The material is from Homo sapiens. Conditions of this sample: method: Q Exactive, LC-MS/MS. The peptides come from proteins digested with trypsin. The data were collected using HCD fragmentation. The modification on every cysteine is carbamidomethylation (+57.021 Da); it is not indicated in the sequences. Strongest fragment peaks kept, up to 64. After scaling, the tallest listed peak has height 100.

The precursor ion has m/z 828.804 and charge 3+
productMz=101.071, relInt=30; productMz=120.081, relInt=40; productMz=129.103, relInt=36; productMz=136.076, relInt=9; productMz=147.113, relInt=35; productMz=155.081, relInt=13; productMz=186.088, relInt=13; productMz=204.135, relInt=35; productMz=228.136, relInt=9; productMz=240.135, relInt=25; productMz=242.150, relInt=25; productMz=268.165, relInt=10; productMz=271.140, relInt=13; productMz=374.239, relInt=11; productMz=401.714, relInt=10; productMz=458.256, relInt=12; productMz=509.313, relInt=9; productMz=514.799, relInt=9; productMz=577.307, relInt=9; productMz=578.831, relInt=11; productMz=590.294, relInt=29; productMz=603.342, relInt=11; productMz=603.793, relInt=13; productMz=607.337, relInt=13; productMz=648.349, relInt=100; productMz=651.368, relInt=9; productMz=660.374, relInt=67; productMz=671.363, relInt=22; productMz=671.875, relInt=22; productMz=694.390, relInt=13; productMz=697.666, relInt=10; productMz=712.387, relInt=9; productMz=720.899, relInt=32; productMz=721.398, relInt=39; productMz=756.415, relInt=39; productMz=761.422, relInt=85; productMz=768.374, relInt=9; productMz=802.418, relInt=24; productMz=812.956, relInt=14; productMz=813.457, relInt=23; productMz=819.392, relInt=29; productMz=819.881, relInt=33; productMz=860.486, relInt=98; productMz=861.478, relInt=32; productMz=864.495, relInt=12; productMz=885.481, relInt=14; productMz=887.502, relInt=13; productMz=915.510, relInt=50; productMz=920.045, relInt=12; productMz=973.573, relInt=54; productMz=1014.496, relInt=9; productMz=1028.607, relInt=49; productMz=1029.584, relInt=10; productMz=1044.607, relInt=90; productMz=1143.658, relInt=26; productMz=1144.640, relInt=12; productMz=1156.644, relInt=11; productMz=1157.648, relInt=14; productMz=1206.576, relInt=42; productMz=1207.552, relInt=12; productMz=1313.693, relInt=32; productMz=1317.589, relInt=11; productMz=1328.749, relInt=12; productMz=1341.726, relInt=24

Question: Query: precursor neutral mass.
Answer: 2483.390 Da, where the mass equals 3 times (m/z − 1.00728).

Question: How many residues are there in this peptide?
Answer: 26 amino acid residues.

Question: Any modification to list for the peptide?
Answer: None.

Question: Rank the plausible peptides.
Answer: GRSYLAPGLLQGQVAIVTGGATGIGK 0.99

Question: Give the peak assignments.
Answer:
* 648.349 = b6
* 860.486 = y10
* 1044.607 = y12
* 761.422 = y9
* 660.374 = y8
* 973.573 = y11
* 915.510 = b9
* 1028.607 = b10
* 756.415 = b15(2+)
* 721.398 = b14(2+) 13C
* 129.103 = y1-H2O
* 147.113 = y1
* 204.135 = y2
* 720.899 = b14(2+)
* 101.071 = immonium Q
* 1143.658 = y13
* 242.150 = internal LQ
* 802.418 = b8
* 1341.726 = b13
* 813.457 = b16(2+) 13C
* 671.363 = b13(2+)
* 1157.648 = b11 13C
* 812.956 = b16(2+)
* 155.081 = internal PG
* 607.337 = b12(2+)
* 186.088 = internal QG
* 1328.749 = y15
* 458.256 = b9(2+)
* 603.342 = y7
* 374.239 = y4
* 1156.644 = b11
* 578.831 = b11(2+)
* 401.714 = b8(2+)
* 268.165 = internal PGL
* 514.799 = b10(2+)
* 228.136 = internal QV
* 136.076 = immonium Y
* 577.307 = b5
* 712.387 = b14-NH3(2+)

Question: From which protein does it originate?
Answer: Peroxisomal trans-2-enoyl-CoA reductase (PECR, Q9BY49), residues 7 to 32.

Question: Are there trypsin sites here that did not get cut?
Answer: missed=1; after R2.

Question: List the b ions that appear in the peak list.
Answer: b5, b6, b8, b9, b10, b11, b12, b13, b14, b15 and b16.

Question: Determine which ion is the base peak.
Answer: m/z 648.349 is labelled b6, which refers to the first 6 residues (GRSYLA), charge 1+.